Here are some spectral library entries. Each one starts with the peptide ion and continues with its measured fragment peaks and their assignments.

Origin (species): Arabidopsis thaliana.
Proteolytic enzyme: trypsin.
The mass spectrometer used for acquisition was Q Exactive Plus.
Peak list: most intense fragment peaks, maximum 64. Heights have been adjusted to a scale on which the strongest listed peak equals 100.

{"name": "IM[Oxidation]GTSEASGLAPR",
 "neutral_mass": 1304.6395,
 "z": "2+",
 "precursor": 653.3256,
 "moz": [169.1339, 171.0759, 175.1181, 177.0688, 180.1018, 197.1283, 205.0638, 244.0767, 244.0993, 255.1448, 261.1264, 270.1087, 272.1712, 278.1158, 288.1004, 306.1129, 318.1497, 326.1829, 343.2079, 401.1849, 419.1979, 425.0296, 456.2946, 485.7528, 513.3142, 556.2812, 564.7859, 587.7765, 596.7873, 600.3452, 612.3230, 621.3268, 671.3821, 800.4227, 869.4411, 887.2838, 887.4565, 970.4946, 988.5067, 1009.5057, 1027.5148, 1045.5259, 1128.5762, 1192.5713],
 "I": [6, 1, 1, 1, 78, 12, 10, 1, 7, 4, 19, 1, 13, 1, 1, 3, 5, 1, 12, 1, 1, 6, 1, 4, 9, 1, 3, 6, 1, 20, 3, 11, 28, 17, 1, 1, 35, 3, 11, 1, 10, 100, 5, 3],
 "ion": ["", "", "y1", "internal M[Oxidation]G-CO", "", "b2-CH4SO", "internal M[Oxidation]G", "", "", "y2-NH3", "b2", "", "y2", "", "internal M[Oxidation]GT-H2O", "internal M[Oxidation]GT", "b3", "y3-NH3", "y3", "b4-H2O", "b4", "", "y4", "y10-H2O++", "y5", "", "y12-CH4SO++", "y12-H2O++", "y12++", "y6", "", "precursor-CH4SO++", "y7", "y8", "y9-H2O", "", "y9", "y10-H2O", "y10", "", "y11-H2O", "y11", "", "y12"]}
Match confidence: 0.99